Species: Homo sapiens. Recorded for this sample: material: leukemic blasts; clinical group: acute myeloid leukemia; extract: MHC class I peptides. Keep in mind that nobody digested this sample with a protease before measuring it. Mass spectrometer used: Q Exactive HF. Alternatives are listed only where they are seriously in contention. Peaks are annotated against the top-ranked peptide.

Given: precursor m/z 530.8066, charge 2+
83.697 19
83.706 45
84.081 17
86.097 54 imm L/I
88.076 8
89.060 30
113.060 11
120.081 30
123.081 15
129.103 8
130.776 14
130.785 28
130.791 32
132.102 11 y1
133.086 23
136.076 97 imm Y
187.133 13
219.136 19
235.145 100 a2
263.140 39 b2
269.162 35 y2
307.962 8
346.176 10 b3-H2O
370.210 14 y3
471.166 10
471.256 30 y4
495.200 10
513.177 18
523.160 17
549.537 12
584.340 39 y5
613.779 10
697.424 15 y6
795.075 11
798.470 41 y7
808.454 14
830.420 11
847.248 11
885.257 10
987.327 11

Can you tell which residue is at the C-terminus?
Leucine or isoleucine, i.e. L/I.

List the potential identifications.
VYTLLTTHL - 0.99

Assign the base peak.
m/z 235.145 is labelled a2, which refers to the first 2 residues (VY), charge 1+, minus CO.

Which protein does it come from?
Type 2 DNA topoisomerase 6 subunit B-like (TOP6BL, Q8N6T0), residues 282 to 290.

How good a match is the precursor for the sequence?
The m/z should be 530.8055 in theory, so the error is +2.1 ppm.

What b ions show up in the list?
b2.